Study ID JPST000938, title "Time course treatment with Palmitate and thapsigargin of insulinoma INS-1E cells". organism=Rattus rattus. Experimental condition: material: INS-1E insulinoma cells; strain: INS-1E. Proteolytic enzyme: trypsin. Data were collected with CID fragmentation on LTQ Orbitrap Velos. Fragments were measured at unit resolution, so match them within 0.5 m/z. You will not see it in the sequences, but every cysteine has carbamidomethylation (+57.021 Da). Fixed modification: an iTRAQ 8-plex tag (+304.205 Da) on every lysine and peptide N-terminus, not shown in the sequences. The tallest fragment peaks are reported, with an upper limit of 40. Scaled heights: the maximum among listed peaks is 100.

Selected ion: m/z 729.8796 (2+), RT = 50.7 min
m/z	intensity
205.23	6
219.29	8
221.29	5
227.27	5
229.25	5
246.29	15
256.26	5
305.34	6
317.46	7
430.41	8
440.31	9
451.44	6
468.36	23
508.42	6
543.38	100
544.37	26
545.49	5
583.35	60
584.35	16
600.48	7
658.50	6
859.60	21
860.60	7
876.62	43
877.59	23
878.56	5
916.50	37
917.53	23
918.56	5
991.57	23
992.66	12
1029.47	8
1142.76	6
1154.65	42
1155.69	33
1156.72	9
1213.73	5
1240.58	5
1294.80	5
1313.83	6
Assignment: YDW[Dioxidation]DLLAAR (90%)
Formula: C59[13C]7H99N16[15N]O20 | Calculated monoisotopic mass: 1457.7457 Da | Bonds covered: 7 of 8
Marked peaks:
y2-NH3 229.25
y2 246.29
y3 317.46
y4 430.41
a1 440.31
b1 468.36
y5 543.38
y5 M+1 544.37
b2 583.35
b2 M+1 584.35
y6 658.50
y7-NH3 859.60
y7-NH3 M+1 860.60
y7 876.62
y7 M+1 877.59
b4 916.50
b4 M+1 917.53
y8 991.57
y8 M+1 992.66
b5 1029.47
b6 1142.76
b7 1213.73